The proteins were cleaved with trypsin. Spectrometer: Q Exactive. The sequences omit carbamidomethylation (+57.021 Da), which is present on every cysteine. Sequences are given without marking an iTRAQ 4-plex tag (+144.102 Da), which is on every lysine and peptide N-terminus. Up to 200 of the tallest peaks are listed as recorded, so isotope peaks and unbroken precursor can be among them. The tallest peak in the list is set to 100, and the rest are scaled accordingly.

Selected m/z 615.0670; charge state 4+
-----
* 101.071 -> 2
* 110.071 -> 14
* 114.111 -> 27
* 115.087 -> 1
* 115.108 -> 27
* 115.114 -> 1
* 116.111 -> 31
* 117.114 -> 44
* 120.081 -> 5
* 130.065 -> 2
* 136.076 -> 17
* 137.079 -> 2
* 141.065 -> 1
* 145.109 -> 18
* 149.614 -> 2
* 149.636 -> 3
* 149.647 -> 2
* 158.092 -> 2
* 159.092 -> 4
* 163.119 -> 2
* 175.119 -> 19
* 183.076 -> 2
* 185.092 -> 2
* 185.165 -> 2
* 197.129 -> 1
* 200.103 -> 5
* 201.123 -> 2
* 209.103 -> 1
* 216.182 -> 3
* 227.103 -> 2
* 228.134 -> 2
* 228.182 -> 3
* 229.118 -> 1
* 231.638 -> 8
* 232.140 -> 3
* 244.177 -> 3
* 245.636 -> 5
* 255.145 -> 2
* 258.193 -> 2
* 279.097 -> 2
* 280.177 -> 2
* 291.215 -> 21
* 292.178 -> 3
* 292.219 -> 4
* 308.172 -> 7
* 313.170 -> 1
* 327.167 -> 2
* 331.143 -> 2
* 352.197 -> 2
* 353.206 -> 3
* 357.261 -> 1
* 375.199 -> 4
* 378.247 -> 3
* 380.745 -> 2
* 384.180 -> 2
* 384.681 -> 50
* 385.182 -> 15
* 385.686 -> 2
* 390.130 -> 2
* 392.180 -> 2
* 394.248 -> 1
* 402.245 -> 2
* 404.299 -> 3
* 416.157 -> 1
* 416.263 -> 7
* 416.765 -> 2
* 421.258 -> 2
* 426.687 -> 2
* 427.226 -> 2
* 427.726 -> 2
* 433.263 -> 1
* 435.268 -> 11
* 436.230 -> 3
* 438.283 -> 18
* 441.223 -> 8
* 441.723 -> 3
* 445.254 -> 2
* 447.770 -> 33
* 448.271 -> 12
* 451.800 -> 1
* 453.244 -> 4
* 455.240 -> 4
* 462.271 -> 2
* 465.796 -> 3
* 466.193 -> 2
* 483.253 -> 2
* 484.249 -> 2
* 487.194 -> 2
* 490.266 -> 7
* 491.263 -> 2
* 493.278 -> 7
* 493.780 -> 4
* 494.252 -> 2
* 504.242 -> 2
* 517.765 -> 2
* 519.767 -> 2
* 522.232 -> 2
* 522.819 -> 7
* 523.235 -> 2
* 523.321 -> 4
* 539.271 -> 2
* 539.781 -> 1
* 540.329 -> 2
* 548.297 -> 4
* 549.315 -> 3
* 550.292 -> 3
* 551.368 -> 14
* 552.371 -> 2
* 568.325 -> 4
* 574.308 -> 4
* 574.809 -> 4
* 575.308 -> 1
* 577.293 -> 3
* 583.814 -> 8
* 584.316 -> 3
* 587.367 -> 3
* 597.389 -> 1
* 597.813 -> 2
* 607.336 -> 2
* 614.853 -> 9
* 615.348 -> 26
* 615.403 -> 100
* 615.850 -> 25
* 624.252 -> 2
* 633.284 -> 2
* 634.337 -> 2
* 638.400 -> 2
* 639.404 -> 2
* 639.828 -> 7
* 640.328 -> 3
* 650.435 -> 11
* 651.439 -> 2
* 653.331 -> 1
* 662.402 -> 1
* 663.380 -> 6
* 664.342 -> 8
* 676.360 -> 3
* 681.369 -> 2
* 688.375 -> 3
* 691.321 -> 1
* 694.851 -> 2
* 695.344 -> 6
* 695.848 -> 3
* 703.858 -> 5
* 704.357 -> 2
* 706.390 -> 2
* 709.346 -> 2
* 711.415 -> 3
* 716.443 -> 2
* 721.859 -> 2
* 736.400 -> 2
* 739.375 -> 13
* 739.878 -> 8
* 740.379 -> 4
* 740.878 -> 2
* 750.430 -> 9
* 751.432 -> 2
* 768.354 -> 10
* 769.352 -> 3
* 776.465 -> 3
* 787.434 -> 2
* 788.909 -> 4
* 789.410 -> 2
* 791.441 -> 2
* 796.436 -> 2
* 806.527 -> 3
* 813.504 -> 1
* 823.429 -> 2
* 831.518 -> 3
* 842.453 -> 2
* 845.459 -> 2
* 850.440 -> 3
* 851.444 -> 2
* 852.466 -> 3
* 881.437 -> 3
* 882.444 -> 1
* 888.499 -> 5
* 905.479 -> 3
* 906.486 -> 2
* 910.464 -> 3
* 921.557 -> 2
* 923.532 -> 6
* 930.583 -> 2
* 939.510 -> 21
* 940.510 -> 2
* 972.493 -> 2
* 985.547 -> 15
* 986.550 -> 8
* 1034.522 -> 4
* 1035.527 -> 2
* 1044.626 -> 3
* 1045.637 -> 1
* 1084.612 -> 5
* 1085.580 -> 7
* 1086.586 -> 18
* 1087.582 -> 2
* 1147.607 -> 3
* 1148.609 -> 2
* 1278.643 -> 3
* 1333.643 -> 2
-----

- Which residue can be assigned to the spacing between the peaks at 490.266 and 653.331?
  Peak-to-peak difference 163.065; matches tyrosine (Y), residue mass 163.063.

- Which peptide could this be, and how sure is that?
    HAHYDLVAQMLEKEEAER - confident

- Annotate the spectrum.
  imm. Q 101.071
imm. H 110.071
reporter ion 114.111
reporter ion 115.108
reporter ion 115.114
reporter ion 116.111
reporter ion 117.114
imm. Y 136.076
imm. Y 13C 137.079
tag ion 145.109
y1-NH3 158.092
y1 175.119
b3²⁺ 245.636
b4²⁺ 327.167
AQM internal 331.143
b2 353.206
y3 375.199
b5²⁺ 384.681
b5²⁺ 13C 385.182
b5²⁺ 13C2 385.686
YDL internal 392.180
HYD internal 416.157
b6²⁺ 441.223
b6²⁺ 13C 441.723
y6²⁺ 453.244
a3 462.271
AHYD internal 487.194
b3 490.266
y4 504.242
y7²⁺ 517.765
y8²⁺ 574.308
y8²⁺ 13C 574.809
y8²⁺ 13C2 575.308
y5 633.284
y9²⁺ 639.828
y9²⁺ 13C 640.328
b4 653.331
y10-H2O²⁺ 694.851
y10-NH3²⁺ 695.344
y10-NH3²⁺ 13C 695.848
y10²⁺ 703.858
y10²⁺ 13C 704.357
y11²⁺ 739.375
y11²⁺ 13C 739.878
y11²⁺ 13C2 740.379
y11²⁺ 13C3 740.878
b5 768.354
b5 13C 769.352
y12²⁺ 788.909
y12²⁺ 13C 789.410
y13²⁺ 845.459
b6 881.437
b6 13C 882.444
y6 905.479
y6 13C 906.486
y7 1034.522
y7 13C 1035.527
y8 1147.607
y8 13C 1148.609
y9 1278.643

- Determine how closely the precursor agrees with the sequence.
  By calculation the m/z is 615.0663, which means an error of +1.1 ppm.

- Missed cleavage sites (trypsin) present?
  The sequence shows 1: after K13.

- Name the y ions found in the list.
  y1, y3, y4, y5, y6, y7, y8, y9, y10, y11, y12 and y13.

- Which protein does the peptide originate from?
  RIB43A-like with coiled-coils protein 1 (Ribc1, Q9D0B8), residues 70 to 87.